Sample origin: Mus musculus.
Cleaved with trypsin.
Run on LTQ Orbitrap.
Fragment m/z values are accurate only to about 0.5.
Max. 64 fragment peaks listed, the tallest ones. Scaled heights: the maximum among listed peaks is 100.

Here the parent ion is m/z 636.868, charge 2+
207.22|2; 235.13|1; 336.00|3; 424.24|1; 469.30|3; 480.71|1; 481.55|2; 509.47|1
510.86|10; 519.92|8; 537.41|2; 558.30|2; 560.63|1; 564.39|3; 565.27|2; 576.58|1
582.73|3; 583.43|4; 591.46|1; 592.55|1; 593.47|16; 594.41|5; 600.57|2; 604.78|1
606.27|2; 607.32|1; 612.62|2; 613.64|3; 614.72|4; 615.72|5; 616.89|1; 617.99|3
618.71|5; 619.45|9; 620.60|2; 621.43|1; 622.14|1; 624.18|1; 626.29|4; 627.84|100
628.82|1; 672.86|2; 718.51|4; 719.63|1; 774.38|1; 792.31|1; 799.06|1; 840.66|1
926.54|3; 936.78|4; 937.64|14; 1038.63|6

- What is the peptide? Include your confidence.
  SFTPVFLGSALK[Label:13C(6)] (confidence 99%)

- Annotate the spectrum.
  627.84: precursor-H2O++
593.47: y11++
937.64: y9
510.86: y10-H2O++
519.92: y10++
1038.63: y10
469.30: y9++

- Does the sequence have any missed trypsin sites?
  Count: 0.